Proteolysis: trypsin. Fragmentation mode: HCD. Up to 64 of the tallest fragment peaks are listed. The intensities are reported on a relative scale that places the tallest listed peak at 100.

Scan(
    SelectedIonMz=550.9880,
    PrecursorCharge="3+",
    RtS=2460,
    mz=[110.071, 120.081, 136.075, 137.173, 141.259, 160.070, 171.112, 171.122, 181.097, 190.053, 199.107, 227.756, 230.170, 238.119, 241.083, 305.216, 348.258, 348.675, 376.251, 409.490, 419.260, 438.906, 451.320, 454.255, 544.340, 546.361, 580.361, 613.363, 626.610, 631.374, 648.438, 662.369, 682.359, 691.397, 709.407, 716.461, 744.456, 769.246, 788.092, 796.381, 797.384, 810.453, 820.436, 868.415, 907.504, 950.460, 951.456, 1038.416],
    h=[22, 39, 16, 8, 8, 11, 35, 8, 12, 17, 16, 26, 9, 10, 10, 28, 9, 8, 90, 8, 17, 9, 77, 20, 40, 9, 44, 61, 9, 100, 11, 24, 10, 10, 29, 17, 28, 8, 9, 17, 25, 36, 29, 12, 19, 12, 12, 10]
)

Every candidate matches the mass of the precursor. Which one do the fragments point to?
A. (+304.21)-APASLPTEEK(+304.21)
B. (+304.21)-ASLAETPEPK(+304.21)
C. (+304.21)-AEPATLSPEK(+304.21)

Best fit: A

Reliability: 99%
Fragment annotation: PT-CO internal at 171.11; PT-H2O internal at 181.10; PT internal at 199.11; intact tag at 305.22; a1 at 348.26; b1 at 376.25; y1 at 451.32; y5²⁺ at 454.26; b3 at 544.34; y2 at 580.36; b4-H2O at 613.36; b4 at 631.37; y3-H2O at 691.40; y3 at 709.41; a5 at 716.46; b5 at 744.46; y4 at 810.45; y5 at 907.50